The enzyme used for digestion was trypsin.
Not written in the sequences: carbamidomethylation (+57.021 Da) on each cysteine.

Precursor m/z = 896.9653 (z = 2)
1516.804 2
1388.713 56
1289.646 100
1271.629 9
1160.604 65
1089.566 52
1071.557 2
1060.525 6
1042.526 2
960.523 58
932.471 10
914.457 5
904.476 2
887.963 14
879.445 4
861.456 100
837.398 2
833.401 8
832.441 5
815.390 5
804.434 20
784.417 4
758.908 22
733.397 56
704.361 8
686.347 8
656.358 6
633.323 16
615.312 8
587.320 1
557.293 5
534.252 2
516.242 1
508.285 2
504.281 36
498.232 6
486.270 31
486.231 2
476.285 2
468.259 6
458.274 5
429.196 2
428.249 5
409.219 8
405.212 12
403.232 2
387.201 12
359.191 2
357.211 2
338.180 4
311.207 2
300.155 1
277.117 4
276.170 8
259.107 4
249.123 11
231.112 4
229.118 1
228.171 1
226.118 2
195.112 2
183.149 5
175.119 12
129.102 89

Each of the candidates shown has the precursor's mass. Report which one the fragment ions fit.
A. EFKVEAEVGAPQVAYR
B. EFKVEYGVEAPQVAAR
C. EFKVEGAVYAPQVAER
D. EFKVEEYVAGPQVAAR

EFKVEAEVGAPQVAYR, candidate A.

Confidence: 99%
Annotation: y1 175.12; internal PQ 226.12; internal KV 228.17; internal VE 229.12; a2 249.12; b2-H2O 259.11; internal FK 276.17; b2 277.12; internal VEA 300.16; y2 338.18; internal KVE 357.21; b3-H2O 387.20; b3 405.21; y3 409.22; internal KVEA 428.25; internal VEAE 429.20; a4 476.29; b4-H2O 486.27; b4 504.28; y4 508.29; b5-H2O 615.31; b5 633.32; b6-H2O 686.35; b6 704.36; y6 733.40; y14++ 758.91; y7 804.43; b7-H2O 815.39; y15++ 832.44; b7 833.40; y8 861.46; precursor-H2O++ 887.96; a8 904.48; b8-H2O 914.46; b8 932.47; y9 960.52; b10-H2O 1042.53; b10 1060.53; y10-H2O 1071.56; y10 1089.57; y11 1160.60; y12-H2O 1271.63; y12 1289.65; y13 1388.71; y14 1516.80